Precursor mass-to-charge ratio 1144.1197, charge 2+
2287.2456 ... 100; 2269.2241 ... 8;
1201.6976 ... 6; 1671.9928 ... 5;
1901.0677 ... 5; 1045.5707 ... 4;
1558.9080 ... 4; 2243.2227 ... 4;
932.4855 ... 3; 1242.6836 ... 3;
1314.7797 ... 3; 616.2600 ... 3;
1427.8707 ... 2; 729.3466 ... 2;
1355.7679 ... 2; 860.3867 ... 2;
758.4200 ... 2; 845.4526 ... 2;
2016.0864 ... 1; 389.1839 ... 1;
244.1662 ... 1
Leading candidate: (cam)-TLDNDIMLIKLSSP(ox)VTLNAR [0.40]
Peak assignments:
2287.2456: parent
1201.6976: y11
1671.9928: y15
1901.0677: y17
1558.9080: y14
1314.7797: y12
616.2600: b5
1427.8707: y13
729.3466: b6
860.3867: b7
2016.0864: y18
244.1662: a2

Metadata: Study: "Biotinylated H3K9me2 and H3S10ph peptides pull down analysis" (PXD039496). Origin (species): Mus musculus. Mouse spermatogonial stem cells were differentiated in vitro for 48 h by co-culture with testicular somatic cells, and lysates were used for pull-down with biotinylated histone H3 peptides. Unmodified H3, H3K9me2 and H3S10ph peptide baits (three replicates each) were compared to identify modification-specific binding proteins. Experimental condition: strain: EGFP-SSC cell line; material: spermatogonial stem cell lysate; treatment: H3S10ph peptide bait; time: 48 h differentiation co-culture; extract: biotin-streptavidin peptide pull-down, on-bead digest. Proteins were proteolysed with trypsin. These spectra were measured on Orbitrap Fusion Lumos. Multiply charged fragments may be listed at their singly charged m/z, since the data were charge-deconvoluted.